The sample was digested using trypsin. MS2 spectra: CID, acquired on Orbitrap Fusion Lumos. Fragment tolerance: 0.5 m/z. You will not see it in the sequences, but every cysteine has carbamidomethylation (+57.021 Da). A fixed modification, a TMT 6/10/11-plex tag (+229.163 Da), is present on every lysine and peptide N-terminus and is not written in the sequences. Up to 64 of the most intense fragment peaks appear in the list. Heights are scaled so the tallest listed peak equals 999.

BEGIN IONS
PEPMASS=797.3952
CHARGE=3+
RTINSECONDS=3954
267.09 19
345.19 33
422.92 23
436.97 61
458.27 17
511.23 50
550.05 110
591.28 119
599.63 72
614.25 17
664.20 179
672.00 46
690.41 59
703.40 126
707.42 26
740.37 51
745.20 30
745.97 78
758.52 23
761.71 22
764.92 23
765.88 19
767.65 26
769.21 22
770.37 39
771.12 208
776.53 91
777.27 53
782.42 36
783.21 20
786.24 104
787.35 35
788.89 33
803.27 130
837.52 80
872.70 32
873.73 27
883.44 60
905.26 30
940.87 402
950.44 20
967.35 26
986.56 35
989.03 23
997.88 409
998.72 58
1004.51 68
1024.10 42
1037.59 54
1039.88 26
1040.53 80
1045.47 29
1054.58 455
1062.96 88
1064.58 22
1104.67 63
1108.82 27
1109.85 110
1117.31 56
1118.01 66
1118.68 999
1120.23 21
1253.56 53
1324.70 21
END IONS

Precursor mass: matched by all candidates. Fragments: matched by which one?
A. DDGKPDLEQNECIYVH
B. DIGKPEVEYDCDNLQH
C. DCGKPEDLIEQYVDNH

Answer: B, DIGKPEVEYDCDNLQH. Matched fragment ions of the b and y series: 6 for A, 17 for B and 3 for C.

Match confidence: 99%
What each peak is:
ion	m/z
b13++	997.88
b12++	940.87
b8++	664.20
b10++	803.27
b6++	550.05
y6	786.24
b15++	1118.01
b4++	436.97
y4	511.23
y6 isotope	787.35
b1	345.19
b4	872.70
y8	1064.58
b2	458.27